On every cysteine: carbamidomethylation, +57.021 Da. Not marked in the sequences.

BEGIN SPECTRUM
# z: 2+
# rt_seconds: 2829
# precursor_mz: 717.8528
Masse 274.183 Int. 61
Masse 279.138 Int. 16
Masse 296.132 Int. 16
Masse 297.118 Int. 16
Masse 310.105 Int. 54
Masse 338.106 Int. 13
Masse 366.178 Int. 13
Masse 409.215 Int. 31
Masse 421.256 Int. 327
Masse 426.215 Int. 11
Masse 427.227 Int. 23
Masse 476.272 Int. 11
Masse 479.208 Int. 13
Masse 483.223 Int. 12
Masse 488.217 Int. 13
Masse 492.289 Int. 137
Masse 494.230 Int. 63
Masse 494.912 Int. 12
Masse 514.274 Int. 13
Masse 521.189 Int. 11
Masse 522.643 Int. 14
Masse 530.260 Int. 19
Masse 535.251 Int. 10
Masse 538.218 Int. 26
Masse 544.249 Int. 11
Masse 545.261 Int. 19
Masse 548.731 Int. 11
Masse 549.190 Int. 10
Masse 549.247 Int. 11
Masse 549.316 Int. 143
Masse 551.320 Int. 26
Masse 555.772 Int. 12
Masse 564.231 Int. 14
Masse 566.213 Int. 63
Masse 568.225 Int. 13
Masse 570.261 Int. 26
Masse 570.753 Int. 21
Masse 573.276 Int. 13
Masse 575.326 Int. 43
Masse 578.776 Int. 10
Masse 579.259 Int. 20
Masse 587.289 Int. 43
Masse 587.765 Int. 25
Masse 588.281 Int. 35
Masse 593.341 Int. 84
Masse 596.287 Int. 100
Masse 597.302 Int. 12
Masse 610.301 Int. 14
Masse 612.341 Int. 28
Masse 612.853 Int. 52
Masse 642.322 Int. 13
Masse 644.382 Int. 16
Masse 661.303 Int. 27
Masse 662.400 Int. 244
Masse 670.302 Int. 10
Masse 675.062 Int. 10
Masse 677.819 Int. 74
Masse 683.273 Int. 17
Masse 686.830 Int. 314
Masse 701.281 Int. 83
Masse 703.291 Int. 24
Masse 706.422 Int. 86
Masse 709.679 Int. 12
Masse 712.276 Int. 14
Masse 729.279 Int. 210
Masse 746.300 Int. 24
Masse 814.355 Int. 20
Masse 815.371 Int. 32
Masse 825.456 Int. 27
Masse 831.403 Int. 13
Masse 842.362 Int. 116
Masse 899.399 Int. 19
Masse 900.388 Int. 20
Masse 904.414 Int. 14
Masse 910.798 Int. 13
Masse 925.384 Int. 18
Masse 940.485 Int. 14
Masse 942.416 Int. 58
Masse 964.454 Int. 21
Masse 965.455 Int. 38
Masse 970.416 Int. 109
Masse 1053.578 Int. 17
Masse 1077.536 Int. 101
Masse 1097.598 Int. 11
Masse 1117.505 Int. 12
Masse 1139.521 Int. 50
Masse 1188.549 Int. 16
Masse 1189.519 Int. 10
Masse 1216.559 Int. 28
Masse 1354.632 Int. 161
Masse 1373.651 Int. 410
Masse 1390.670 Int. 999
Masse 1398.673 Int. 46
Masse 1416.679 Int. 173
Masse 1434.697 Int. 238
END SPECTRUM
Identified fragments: 274.183: y2 | 421.256: y3 | 492.289: y4 | 593.341: y5 | 706.422: y6 | 427.227: b4 | 566.213: b5 | 729.279: b6 | 842.362: b7 | 575.326: y5-H2O | 296.132: b3-H2O | 297.118: b3-NH3 | 409.215: b4-H2O | 549.190: b5-NH3 | 925.384: b8-H2O | 538.218: a5 | 701.281: a6 | 1434.697: precursor
Ranking:
- QANIDYLTAFVR with an aluminium ion in place of three protons (+23.958 Da); the site is not settled, probability 0.90
Precursor neutral mass: 1433.691 Da

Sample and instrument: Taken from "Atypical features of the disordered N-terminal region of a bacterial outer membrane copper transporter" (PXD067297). The sample material stems from Caulobacter vibrioides NA1000. Protease used: trypsin. The mass spectrometer was timsTOF Pro.